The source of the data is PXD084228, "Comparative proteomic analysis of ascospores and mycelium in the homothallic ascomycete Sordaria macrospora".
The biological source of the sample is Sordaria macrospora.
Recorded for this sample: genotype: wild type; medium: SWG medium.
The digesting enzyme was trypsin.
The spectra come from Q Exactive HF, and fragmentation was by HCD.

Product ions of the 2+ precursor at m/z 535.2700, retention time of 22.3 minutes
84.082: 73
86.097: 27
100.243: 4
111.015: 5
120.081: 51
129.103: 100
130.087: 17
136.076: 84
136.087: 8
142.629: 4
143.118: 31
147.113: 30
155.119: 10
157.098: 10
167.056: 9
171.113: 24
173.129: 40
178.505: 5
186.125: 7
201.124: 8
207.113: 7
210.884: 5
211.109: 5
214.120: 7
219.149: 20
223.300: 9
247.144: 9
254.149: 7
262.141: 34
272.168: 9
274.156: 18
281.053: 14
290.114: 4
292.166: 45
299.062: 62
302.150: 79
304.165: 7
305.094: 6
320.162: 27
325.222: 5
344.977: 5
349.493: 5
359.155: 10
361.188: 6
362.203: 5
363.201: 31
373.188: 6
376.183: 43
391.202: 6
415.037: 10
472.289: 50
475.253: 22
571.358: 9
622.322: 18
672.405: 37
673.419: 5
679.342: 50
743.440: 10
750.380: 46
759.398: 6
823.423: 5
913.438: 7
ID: (+27.99)-KYAGFVNDK (prob. 90%)
Formula: C49H72N12O15
Calculated mass: 1068.5240 Da
Error: +1.3 ppm
From protein: Ribosomal eL28/Mak16 domain-containing protein (SMACR_07107, A0A8S8ZJB6)
Protein's organism: Sordaria macrospora
Annotated peaks: {"84.082": "imm(K-NH3)", "120.081": "imm(F)", "129.103": "a(1)", "130.087": "y(1)-NH3", "136.076": "imm(Y)", "147.113": "y(1)", "157.098": "b(1)", "186.125": "int(VN-CO)", "214.120": "int(VN)", "219.149": "int(FV-CO)", "247.144": "int(FV)", "262.141": "y(2)", "292.166": "a(2)", "302.150": "b(2)-H2O", "304.165": "int(GFV)", "320.162": "b(2)", "359.155": "y(3)-NH3", "361.188": "int(FVN)", "363.201": "a(3)", "373.188": "b(3)-H2O", "376.183": "y(3)", "391.202": "b(3)", "475.253": "y(4)", "622.322": "y(5)", "679.342": "y(6)", "750.380": "y(7)", "913.438": "y(8)"}